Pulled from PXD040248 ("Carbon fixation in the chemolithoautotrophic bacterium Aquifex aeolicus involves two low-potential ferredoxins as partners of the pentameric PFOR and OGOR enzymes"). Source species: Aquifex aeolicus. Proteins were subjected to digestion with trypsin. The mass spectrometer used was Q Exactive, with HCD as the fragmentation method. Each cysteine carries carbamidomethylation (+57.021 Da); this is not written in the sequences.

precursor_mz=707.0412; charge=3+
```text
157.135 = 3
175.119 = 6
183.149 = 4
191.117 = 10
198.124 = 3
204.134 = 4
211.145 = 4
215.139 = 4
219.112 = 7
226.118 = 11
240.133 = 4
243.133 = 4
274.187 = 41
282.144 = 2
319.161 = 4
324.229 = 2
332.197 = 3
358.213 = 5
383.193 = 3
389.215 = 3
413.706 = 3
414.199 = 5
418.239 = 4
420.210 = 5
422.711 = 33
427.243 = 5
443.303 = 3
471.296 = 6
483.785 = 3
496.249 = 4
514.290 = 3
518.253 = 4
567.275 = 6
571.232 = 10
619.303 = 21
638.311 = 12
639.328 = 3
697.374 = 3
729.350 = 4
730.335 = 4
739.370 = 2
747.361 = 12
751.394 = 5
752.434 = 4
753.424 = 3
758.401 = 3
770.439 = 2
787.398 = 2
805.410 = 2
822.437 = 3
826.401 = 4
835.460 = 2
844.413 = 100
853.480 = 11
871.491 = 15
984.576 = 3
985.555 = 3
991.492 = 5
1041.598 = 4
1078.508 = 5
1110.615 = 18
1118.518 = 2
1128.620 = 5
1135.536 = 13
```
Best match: LPLFPTTTIGSFPQTEDVR - 99%
Modifications: none
Monoisotopic mass: 2118.0997 Da
Share of listed intensity explained: 78%
Cleavages seen: 15 of 18
Organism: Aquifex aeolicus
Order taken from the database: L1-P2, P5-T7
Fragment annotation:
y1	175.12
y2	274.19
y3	389.22
y4	518.25
y5	619.30
y6	747.36
y7	844.41
y7++	422.71
y8	991.49
y8++	496.25
y9	1078.51
y10	1135.54
b2	211.15
b3	324.23
b4	471.30
b7	770.44
b8	871.49
b9	984.58
b10	1041.60
b11	1128.62
y6-H2O	729.35
y6-NH3	730.34
y7-H2O	826.40
y7-H2O++	413.71
y7-NH3++	414.20
y10-NH3	1118.52
b7-H2O	752.43
b8-H2O	853.48
b11-H2O	1110.62
a2	183.15
a4	443.30
int PQ-CO	198.12
int TI	215.14
int PQ	226.12
int PLF	358.21
int PTTTI	514.29
int PQTED	571.23